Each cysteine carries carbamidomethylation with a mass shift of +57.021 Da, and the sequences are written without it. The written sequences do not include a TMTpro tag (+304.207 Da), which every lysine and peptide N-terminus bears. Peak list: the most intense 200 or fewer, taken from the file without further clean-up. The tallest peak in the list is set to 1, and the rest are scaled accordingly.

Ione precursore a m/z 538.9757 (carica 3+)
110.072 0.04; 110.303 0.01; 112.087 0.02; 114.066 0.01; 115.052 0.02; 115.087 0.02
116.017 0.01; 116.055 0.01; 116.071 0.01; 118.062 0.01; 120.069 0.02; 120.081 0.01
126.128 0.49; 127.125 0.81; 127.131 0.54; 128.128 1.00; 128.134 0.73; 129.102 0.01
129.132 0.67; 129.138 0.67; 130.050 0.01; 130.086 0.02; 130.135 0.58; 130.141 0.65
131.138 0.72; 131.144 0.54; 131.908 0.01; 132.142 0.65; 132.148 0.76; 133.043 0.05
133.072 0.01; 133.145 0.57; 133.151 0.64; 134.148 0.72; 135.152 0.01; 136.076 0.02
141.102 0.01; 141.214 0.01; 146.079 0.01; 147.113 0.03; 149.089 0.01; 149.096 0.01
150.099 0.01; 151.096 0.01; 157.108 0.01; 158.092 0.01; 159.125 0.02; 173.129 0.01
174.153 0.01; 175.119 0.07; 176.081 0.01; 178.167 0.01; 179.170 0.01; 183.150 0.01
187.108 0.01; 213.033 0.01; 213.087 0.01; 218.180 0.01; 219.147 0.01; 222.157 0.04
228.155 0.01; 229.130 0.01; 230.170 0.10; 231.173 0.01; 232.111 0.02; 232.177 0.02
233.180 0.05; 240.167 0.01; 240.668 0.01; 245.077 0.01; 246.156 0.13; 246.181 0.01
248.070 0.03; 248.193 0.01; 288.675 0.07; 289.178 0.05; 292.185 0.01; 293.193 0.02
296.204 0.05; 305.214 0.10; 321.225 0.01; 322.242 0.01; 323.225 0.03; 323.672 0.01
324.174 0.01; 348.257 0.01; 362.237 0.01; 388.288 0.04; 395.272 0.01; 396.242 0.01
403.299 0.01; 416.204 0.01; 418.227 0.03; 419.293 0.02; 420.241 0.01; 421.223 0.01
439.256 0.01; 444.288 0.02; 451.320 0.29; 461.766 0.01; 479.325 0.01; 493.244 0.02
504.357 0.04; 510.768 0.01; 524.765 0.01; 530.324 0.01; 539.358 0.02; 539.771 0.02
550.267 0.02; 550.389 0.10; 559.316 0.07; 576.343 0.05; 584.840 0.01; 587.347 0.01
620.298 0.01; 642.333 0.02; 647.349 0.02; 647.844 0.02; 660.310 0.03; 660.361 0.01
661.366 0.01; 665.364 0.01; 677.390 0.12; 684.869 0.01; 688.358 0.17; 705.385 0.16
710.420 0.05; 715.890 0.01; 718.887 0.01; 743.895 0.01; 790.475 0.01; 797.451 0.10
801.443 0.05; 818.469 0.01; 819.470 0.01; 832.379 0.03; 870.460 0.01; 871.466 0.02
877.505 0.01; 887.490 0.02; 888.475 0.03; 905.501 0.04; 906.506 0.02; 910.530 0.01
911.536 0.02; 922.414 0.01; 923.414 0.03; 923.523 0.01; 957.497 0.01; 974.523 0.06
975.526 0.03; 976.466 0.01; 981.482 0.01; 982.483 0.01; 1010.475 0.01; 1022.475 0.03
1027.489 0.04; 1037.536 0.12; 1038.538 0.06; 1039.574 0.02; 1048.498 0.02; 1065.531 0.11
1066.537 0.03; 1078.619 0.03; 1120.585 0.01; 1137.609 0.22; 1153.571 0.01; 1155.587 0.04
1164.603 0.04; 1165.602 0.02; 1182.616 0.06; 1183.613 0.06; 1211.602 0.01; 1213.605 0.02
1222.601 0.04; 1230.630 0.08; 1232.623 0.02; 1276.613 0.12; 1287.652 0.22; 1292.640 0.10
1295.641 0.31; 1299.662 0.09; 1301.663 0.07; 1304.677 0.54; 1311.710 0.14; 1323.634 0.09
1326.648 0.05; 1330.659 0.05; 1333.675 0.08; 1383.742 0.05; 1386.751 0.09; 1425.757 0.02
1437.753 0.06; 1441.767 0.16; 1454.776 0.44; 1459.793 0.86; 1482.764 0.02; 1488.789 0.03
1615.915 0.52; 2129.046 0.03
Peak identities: 112.087 -> Imm-R-NH3, 126.128 -> tag reporter, 127.125 -> tag reporter, 127.131 -> tag reporter, 128.128 -> tag reporter, 128.134 -> tag reporter, 129.132 -> tag reporter, 129.138 -> tag reporter, 130.135 -> tag reporter, 130.141 -> tag reporter, 131.138 -> tag reporter, 131.144 -> tag reporter, 132.142 -> tag reporter, 132.148 -> tag reporter, 133.043 -> Imm-C(cam), 133.145 -> tag reporter, 133.151 -> tag reporter, 134.148 -> tag reporter, 135.152 -> tag reporter, 288.675 -> b2++, 289.178 -> b2++ isotope, 305.214 -> whole tag, 451.320 -> y1, 550.389 -> y2, 559.316 -> b2-NH3, 576.343 -> b2, 677.390 -> a3, 688.358 -> b3-NH3, 705.385 -> b3, 710.420 -> y3, 790.475 -> a4, 797.451 -> y4, 801.443 -> b4-NH3, 818.469 -> b4, 877.505 -> a5, 887.490 -> b5-H2O, 888.475 -> b5-NH3, 905.501 -> b5, 906.506 -> b5 isotope, 910.530 -> y5, 1037.536 -> a6, 1038.538 -> a6 isotope, 1039.574 -> y6, 1048.498 -> b6-NH3, 1065.531 -> b6, 1066.537 -> b6 isotope, 1164.603 -> b7, 1165.602 -> b7 isotope
Sequences that fit:
1) RDEISCVK: 0.99
Mods: only the fixed ones
Formula: C56[13C]14H121N15[15N]4O21S
Precursor error: -0.2 ppm
Bonds covered: 6 of 7
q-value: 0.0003
Species: Python bivittatus
Precursor neutral mass: 1613.905 Da
Order not fixed by the main ion series: R1-D2

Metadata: Sample source (organism): Python bivittatus. The sample: material: heart ventricle tissue; mixed: pooled feeding timepoints (TMT multiplex). Enzyme: trypsin. Instrument for these spectra: Q Exactive HF-X. These are deconvoluted peaks, so an ion of higher charge, the precursor included, can appear at its 1+ m/z.